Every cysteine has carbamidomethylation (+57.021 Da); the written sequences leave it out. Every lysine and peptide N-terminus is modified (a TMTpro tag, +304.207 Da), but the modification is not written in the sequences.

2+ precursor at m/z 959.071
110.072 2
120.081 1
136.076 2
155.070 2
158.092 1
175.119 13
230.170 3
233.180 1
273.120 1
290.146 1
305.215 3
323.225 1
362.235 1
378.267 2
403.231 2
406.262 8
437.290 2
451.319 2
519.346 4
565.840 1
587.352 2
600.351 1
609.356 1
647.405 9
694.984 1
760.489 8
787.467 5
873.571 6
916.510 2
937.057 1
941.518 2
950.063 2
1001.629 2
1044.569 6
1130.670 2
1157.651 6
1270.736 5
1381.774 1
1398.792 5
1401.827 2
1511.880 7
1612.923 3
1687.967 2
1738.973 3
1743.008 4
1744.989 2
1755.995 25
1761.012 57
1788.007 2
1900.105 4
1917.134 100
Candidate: TLQLIQESLAIIDR
Est. probability: 99%
Not ruled out: none found
Monoisotopic mass: 1916.1267 Da | Bonds covered: 12 of 13 | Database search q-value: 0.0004
Fragment annotation:
- 1917.134: p
- 175.119: y1
- 647.405: b3
- 760.489: b4
- 406.262: b1
- 1511.880: y13
- 1157.651: y10
- 1044.569: y9
- 873.571: b5
- 1270.736: y11
- 1398.792: y12
- 787.467: y7
- 1743.008: b13
- 519.346: b2
- 305.215: tag ion
- 950.063: p-H2O++
- 403.231: y3
- 587.352: y5
- 1130.670: b7
- 1401.827: b10
- 1001.629: b6
- 378.267: a1
- 916.510: y8
- 1381.774: y12-NH3
- 290.146: y2
- 158.092: y1-NH3
- 273.120: y2-NH3

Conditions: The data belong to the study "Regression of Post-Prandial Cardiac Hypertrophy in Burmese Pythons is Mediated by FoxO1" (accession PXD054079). The material is from Python bivittatus. Protease: trypsin. Instrument for these spectra: Q Exactive HF-X. These are deconvoluted peaks, so an ion of higher charge, the precursor included, can appear at its 1+ m/z.